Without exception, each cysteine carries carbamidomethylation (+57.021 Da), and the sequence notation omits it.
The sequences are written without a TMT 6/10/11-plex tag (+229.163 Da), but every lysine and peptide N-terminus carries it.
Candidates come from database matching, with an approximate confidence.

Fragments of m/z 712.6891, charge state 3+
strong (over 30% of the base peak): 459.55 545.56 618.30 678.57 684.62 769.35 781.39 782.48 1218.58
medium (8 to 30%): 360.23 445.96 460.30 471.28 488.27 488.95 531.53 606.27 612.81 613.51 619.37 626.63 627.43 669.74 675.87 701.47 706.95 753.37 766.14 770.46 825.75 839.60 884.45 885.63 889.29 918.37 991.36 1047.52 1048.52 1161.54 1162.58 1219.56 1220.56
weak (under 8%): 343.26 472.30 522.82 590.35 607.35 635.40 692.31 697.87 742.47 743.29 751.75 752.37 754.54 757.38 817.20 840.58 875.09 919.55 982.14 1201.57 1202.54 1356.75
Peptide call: LQFYHGNYDYFVGQR (secure, 99%)
Calculated monoisotopic mass: 2135.0428 Da
Precursor mass error: +1.3 ppm
Bond coverage: 12 of 14
Species: Paratrimastix pyriformis
Stretches of unproven order: G13-R15
Peak identities: [(360.23, "y3"), (606.27, "y5"), (769.35, "y6"), (884.45, "y7"), (1047.52, "y8"), (1161.54, "y9"), (1218.58, "y10"), (678.57, "y11^2+"), (343.26, "b1"), (471.28, "b2"), (618.30, "b3"), (781.39, "b4"), (918.37, "b5"), (488.27, "b6^2+"), (545.56, "b7^2+"), (626.63, "b8^2+"), (684.62, "b9^2+"), (766.14, "b10^2+"), (839.60, "b11^2+"), (752.37, "y6-NH3"), (1201.57, "y10-NH3"), (590.35, "a3"), (706.95, "p-H2O^3+"), (472.30, "b2 iso1"), (607.35, "y5 iso1"), (619.37, "b3 iso1"), (770.46, "y6 iso1"), (782.48, "b4 iso1"), (885.63, "y7 iso1"), (919.55, "b5 iso1"), (1048.52, "y8 iso1"), (1219.56, "y10 iso1")]

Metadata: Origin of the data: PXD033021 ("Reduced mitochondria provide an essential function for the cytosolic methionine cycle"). Sample origin: Paratrimastix pyriformis. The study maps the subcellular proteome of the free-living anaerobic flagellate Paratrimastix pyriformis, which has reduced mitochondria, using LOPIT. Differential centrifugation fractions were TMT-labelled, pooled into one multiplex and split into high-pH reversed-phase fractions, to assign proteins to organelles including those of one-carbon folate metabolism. Proteins were cut into peptides with trypsin. Fragmentation by CID; spectra measured on Orbitrap Fusion. Fragments were measured at unit resolution, so match them within 0.5 m/z.